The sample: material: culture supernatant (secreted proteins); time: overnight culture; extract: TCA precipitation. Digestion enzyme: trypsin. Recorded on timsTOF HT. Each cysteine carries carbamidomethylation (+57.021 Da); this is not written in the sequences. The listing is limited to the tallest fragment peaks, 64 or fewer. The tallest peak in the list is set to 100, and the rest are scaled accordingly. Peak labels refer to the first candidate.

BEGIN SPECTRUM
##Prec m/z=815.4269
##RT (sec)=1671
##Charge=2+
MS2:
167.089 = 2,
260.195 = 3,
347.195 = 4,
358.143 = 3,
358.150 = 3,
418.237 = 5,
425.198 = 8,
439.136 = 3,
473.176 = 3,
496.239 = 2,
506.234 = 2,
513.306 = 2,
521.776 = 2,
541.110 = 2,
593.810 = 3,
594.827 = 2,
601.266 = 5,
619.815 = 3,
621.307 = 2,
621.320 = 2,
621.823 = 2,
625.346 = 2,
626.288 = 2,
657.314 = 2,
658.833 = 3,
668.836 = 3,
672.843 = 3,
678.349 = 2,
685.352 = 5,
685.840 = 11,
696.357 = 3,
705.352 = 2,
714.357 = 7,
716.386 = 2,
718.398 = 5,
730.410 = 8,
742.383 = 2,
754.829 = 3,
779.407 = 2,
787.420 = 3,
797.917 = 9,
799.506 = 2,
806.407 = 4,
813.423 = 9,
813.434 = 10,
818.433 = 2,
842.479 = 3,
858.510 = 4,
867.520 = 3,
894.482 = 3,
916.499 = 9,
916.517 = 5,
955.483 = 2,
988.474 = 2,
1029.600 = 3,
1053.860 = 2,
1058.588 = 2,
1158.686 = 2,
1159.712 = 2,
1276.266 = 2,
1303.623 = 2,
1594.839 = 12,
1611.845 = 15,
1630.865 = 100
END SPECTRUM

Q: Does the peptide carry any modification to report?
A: No, there is none to report.

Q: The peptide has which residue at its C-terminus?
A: Lysine (K)

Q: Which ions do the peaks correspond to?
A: y2 (260.195) | y6 (730.410) | y8 (916.517) | y9 (1029.600) | y12 2+ (718.398) | b3 (358.150) | b4 (473.176) | b5 (601.266) | b6 (714.357) | b7 (813.423) | b11 2+ (621.320) | b12 2+ (685.840) | b13 2+ (742.383) | b6-H2O (696.357) | b11 2+ isotope (621.823)

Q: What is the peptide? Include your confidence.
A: GHYDKIVSNVQEIK
Estimated confidence: probable

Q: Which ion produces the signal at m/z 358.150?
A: m/z 358.150 is identified as b3, representing the first 3 residues (GHY), charge 1+.

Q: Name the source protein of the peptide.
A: Glutamine--fructose-6-phosphate aminotransferase [isomerizing] (glmS, A0A3M7TI62), residues 533 to 546.

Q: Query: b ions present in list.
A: b3, b4, b5, b6, b7, b11, b12 and b13.

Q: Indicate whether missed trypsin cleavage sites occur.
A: 1, C-terminal to K5.